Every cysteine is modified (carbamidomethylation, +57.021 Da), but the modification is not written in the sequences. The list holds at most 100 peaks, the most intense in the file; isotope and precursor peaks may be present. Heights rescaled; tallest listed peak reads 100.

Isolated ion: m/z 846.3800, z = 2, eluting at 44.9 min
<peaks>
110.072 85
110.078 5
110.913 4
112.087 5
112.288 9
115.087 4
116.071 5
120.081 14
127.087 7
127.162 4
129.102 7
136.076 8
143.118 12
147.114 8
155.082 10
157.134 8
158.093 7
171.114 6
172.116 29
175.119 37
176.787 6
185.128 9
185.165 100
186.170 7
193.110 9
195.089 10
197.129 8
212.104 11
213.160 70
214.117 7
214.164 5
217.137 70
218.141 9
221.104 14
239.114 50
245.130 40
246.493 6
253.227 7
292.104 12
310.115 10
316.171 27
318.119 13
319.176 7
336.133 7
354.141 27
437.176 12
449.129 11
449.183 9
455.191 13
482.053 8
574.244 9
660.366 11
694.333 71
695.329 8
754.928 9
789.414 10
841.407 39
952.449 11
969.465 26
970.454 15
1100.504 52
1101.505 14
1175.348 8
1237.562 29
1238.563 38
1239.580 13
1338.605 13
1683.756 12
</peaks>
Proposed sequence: DTHTHMQFPFMGSR
Match probability: 90%
Theoretical neutral mass: 1690.7344 Da
Share of listed intensity explained: 41%
Protein: Dihydropyrimidinase (DPYS, Q14117)
Location: 65-78
Organism: Homo sapiens
Residues whose order the peaks leave open: D1-H3, P9-M11, G12-S13
Peak assignments:
110.072 → immonium H
112.087 → immonium R-NH3
120.081 → immonium F
158.093 → y1-NH3
175.119 → y1
319.176 → y3
336.133 → b3-H2O
354.141 → b3
437.176 → b4-H2O
455.191 → b4
574.244 → b5-H2O
694.333 → y6
841.407 → y7
952.449 → y8-NH3
969.465 → y8
1100.504 → y9
1101.505 → y9+i
1237.562 → y10
1238.563 → y10+i
1338.605 → y11

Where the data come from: The specimen is from Homo sapiens. The technique used to fragment the peptides was HCD.